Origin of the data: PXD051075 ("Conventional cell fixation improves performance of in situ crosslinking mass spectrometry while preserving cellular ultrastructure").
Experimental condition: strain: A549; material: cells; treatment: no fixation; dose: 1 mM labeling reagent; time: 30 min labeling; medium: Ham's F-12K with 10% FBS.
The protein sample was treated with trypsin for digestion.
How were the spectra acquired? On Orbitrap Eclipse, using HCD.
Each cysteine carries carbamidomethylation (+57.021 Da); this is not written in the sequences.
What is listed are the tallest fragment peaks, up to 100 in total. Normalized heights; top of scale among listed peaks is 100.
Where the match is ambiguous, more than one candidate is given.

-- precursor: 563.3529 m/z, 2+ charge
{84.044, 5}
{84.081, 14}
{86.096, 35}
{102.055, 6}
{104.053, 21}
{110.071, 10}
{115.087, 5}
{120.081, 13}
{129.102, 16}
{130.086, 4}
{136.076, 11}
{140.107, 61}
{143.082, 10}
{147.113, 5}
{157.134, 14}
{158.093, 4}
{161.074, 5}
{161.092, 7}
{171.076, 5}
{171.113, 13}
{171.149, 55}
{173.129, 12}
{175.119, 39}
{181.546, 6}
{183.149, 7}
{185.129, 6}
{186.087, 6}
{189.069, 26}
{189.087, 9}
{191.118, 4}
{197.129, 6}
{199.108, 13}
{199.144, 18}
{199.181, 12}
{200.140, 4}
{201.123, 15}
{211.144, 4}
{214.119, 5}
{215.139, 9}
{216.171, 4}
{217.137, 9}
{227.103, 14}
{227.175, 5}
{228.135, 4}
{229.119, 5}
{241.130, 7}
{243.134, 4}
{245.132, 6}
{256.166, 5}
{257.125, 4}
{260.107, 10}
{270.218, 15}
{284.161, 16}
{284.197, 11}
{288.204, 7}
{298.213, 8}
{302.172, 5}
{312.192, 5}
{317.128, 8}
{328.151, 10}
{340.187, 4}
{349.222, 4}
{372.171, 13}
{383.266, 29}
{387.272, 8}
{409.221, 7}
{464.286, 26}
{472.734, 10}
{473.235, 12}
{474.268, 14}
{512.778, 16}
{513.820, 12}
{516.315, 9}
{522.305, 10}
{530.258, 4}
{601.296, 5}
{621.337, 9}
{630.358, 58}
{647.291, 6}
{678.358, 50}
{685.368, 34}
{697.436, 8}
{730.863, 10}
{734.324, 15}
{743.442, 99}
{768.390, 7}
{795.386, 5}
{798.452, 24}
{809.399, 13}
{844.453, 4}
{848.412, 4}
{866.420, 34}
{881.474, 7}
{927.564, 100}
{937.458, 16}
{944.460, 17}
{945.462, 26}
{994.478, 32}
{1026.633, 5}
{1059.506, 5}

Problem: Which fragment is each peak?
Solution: 175.119: y1, 288.204: y2, 387.272: y3, 516.315: y4, 630.358: y5, 743.442: y6, 927.564: y7, 464.286: y7++, 1026.633: y8, 513.820: y8++, 199.144: b2, 383.266: b3, 158.093: y1-NH3, 171.149: a2, 84.044: imm(E-H2O), 86.096: imm(L/I), 102.055: imm(E)

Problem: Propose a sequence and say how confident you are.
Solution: VVK(prop)LNEVIR [good]